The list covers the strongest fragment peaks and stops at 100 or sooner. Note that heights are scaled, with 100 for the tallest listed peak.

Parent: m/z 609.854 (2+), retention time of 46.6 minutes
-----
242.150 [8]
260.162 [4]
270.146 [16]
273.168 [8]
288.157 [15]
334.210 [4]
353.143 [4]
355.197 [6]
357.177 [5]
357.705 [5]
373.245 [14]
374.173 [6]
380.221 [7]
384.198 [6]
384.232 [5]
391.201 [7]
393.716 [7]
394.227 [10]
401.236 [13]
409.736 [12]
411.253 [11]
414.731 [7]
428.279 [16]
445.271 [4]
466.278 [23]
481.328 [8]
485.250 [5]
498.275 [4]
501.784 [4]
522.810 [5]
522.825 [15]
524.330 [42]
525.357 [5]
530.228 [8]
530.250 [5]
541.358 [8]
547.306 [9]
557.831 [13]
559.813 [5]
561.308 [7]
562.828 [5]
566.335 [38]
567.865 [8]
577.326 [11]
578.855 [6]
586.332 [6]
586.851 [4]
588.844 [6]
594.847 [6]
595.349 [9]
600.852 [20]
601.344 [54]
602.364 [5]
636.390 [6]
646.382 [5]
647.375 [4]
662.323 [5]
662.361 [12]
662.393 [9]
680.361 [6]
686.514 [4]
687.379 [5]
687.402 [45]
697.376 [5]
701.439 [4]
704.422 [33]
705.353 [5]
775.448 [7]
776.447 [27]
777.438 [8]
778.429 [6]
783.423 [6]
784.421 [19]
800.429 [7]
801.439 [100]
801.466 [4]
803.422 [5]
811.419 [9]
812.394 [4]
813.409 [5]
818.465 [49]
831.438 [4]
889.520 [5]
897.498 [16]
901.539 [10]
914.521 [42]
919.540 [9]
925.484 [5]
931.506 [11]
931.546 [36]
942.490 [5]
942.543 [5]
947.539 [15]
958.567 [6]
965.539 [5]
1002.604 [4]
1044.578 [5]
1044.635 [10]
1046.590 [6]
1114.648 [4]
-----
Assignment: SSLLNYLRPR 99%
Modifications: none; Formula: C54H91N17O15; Share of listed intensity explained: 58%; Cleavages seen: 9 of 9; Precursor neutral mass: 1217.693 Da
Fragment assignments:
y6-NH3	801.439
prec-NH3++	601.344
y6	818.465
y5-NH3	687.402
y7-NH3	914.521
y4-NH3	524.330
y9++	566.335
y7	931.546
y5	704.422
y7++	466.278
prec-H2O++	600.852
y3	428.279
b3-H2O	270.146
b3	288.157
b8	947.539
y8++	522.825
a4	373.245
b4	401.236
y9-NH3++	557.831
y6++	409.736
y3-NH3	411.253
y8	1044.635
a8	919.540
y4	541.358
int(LNY)	391.201
b9	1044.578
a3	260.162
y9-NH3	1114.648

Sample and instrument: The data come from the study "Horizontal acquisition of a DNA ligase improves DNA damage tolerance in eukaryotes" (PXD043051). The biological source of the sample is Adineta vaga. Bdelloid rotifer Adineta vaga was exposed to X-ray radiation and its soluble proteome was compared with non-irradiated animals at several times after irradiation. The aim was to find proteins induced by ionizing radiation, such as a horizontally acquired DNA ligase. Sample conditions: material: whole animal soluble protein extract. Protein digestion was performed with trypsin. Spectra were acquired on timsTOF Pro.